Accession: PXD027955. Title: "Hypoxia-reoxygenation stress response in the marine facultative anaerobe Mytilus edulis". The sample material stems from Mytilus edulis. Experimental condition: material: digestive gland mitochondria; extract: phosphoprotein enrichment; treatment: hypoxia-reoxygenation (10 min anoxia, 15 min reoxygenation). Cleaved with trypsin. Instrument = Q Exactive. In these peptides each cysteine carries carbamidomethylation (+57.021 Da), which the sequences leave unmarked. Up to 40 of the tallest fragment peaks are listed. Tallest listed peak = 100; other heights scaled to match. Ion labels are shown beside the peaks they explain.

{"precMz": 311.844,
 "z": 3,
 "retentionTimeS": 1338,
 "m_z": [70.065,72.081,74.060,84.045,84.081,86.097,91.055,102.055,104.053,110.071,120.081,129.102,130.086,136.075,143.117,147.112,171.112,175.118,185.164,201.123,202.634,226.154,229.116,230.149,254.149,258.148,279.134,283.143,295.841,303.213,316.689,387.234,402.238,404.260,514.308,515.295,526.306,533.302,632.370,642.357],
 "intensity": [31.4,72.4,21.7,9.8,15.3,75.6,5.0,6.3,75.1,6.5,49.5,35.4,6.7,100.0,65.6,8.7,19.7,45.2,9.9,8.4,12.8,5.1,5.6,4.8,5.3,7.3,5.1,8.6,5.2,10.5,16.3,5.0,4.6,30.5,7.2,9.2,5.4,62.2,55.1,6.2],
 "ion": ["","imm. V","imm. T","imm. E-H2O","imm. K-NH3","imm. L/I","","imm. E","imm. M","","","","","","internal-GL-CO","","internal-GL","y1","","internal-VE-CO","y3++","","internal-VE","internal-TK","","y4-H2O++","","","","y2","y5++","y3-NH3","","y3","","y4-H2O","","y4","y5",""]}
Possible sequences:
  MGLVETKR, 0.99
Monoisotopic mass: 932.5113 Da; From protein: AUH (MEDL_12430, A0A8S3QPT5); Precursor neutral mass: 932.510 Da; Order not fixed by the main ion series: M1-L3